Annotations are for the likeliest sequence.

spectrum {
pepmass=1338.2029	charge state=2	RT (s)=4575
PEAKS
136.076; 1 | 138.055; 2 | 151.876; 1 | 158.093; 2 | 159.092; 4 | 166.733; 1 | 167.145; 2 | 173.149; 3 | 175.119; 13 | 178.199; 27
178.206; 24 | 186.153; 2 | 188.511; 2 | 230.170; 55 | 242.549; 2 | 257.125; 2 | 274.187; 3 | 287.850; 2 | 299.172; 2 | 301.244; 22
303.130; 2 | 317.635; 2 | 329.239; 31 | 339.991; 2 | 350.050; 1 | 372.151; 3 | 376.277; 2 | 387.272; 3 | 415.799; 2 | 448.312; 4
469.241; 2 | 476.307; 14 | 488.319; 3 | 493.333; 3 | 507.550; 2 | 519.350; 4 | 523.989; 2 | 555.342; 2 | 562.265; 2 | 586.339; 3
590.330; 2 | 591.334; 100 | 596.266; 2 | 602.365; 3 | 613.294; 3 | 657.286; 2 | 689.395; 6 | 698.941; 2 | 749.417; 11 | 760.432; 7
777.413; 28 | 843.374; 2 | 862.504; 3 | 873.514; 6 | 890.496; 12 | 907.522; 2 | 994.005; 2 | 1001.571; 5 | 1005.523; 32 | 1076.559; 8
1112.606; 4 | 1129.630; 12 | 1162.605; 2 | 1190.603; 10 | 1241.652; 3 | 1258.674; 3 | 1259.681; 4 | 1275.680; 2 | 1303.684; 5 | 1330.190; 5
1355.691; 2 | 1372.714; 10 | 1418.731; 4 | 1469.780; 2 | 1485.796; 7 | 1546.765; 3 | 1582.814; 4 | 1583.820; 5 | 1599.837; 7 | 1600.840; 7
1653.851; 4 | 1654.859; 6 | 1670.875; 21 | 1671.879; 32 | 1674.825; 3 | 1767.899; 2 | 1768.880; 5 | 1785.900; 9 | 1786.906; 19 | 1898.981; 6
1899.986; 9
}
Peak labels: 175.119 [y1]; 274.187 [y2]; 387.272 [y3]; 488.319 [y4]; 602.365 [y5]; 689.395 [y6]; 760.432 [y7]; 873.514 [y8]; 1001.571 [y9]; 1129.630 [y10]; 1258.674 [y11]; 1372.714 [y12]; 1485.796 [y13]; 1599.837 [y14]; 1670.875 [y15]; 1785.900 [y16]; 1898.981 [y17]; 329.239 [b1]; 476.307 [b2]; 591.334 [b3]; 777.413 [b4]; 890.496 [b5]; 1005.523 [b6]; 1076.559 [b7]; 1190.603 [b8]; 1303.684 [b9]; 1546.765 [b11]; 1674.825 [b12]; 158.093 [y1-NH3]; 1112.606 [y10-NH3]; 1241.652 [y11-NH3]; 1355.691 [y12-NH3]; 1582.814 [y14-NH3]; 1653.851 [y15-NH3]; 1767.899 [y16-H2O]; 1768.880 [y16-NH3]; 301.244 [a1]; 448.312 [a2]; 749.417 [a4]; 862.504 [a5]; 1162.605 [a8]; 257.125 [internal QQ]; 299.172 [internal ANL]; 303.130 [internal SNT]; 372.151 [internal NEQ]; 562.265 [internal FDWI]; 159.092 [imm. W]; 230.170 [intact tag]; 1583.820 [y14-NH3 isotope]; 1600.840 [y14 isotope]; 1654.859 [y15-NH3 isotope]; 1671.879 [y15 isotope]; 1899.986 [y17 isotope]
Best hit: [TMT6plex]-VFDWIDANLNEQQIASNTLVR (99%)
Modifications: a TMT 6/10/11-plex tag on the N-terminus | Formula: C116[13C]4H188N31[15N]O37 | Error: -0.2 ppm | Backbone bonds with an ion: 20 of 20 | From protein: Eukaryotic translation initiation factor 4 gamma 1 (Eif4g1, Q6NZJ6) | Protein positions: 1460-1480 | Precursor neutral mass: 2674.391 Da | Residues whose order the peaks leave open: none

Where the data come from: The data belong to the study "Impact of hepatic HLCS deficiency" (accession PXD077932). This one is from Mus musculus. Experimental condition: run type: fraction series; material: liver; genotype: Hlcs floxed; time: 24 h fasted; tmt mix: eGFP-injected control and iCre-injected Hlcs liver knockout; fraction: 9. Digestion protease: trypsin. Instrument: Orbitrap Fusion Lumos, HCD.